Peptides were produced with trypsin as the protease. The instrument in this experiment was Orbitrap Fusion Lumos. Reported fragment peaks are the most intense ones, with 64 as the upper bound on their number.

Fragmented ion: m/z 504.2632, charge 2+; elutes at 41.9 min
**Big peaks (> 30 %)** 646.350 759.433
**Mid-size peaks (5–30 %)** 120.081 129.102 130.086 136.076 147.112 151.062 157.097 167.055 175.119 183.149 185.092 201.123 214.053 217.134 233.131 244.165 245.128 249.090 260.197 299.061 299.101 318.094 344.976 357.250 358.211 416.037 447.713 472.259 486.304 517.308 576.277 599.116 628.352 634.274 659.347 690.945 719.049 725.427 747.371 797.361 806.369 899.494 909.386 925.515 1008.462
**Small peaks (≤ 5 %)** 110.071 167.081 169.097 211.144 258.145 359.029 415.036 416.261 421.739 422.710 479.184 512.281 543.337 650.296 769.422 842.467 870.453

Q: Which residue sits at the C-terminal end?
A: Arginine [R].

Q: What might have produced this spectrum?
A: TM[+15.9949]IETQIR 99%

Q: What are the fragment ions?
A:
- 175.119: y1 +R
- 416.261: y3 +QI
- 517.308: y4 +T
- 646.350: y5 +E
- 759.433: y6 +I
- 249.090: b2 +TM[+15.9949]
- 842.467: y7-CH4SO
- 185.092: b2-CH4SO

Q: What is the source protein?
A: Major facilitator superfamily (MFS) profile domain-containing protein (g.13611, A0A1B6EXG4, Cuerna arida), residues 267 to 274.

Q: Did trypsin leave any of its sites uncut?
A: None were missed.